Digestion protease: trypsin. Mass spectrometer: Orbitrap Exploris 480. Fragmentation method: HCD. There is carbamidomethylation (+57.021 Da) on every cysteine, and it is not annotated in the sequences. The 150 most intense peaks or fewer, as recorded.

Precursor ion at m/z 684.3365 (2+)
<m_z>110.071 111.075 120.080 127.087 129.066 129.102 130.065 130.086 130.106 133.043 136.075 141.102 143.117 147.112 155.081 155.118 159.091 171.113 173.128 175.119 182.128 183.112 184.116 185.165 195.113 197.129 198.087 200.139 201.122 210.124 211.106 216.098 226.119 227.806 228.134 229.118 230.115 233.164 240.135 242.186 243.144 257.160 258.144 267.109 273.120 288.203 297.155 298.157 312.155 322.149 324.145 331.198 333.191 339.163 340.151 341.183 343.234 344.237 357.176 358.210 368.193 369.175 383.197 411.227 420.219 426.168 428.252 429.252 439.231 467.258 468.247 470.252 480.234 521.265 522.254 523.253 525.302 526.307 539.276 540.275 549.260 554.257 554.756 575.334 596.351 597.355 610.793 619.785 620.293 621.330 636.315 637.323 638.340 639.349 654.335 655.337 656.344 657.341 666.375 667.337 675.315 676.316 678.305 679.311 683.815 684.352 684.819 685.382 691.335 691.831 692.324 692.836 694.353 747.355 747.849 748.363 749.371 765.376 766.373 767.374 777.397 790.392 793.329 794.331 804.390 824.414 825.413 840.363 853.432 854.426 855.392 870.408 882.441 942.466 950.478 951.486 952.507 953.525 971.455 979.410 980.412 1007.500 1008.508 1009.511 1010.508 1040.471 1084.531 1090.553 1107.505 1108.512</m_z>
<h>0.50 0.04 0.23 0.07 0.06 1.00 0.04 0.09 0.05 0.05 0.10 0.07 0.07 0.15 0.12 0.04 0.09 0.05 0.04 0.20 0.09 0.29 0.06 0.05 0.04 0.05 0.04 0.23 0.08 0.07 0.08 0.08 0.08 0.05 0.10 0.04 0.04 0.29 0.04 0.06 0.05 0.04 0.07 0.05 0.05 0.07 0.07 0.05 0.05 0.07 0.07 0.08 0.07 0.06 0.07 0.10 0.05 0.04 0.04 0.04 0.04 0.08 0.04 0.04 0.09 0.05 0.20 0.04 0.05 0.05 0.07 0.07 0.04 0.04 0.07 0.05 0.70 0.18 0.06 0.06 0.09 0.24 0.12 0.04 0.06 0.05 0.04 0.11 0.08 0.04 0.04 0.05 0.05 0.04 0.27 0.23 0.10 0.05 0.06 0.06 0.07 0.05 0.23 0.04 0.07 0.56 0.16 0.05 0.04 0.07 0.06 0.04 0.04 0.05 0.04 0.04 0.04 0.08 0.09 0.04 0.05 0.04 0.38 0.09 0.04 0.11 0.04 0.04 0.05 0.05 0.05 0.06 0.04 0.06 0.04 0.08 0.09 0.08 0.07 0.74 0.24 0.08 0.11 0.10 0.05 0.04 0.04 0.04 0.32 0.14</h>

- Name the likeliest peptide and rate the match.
  FIKWDEEASSR, 90%

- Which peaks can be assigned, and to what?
  * 175.12 = y1
* 420.22 = y4
* 549.26 = y5
* 678.31 = y6
* 793.33 = y7
* 979.41 = y8
* 1107.51 = y9
* 554.26 = y9++
* 610.79 = y10++
* 575.33 = b4
* 233.16 = a2
* 120.08 = F immonium
* 159.09 = W immonium
* 554.76 = y9++ 13C
* 679.31 = y6 13C
* 794.33 = y7 13C
* 980.41 = y8 13C
* 1108.51 = y9 13C
Probably mixed in: QVEVTVHKGDQCQLVGPAQPSHWK, charge 4, m/z 682.84; its peaks: y1 147.11, b2 228.13, y2 333.19, b3 357.18, y3 470.25, y5 654.34, y7 853.43, y8 950.48, y9 1007.50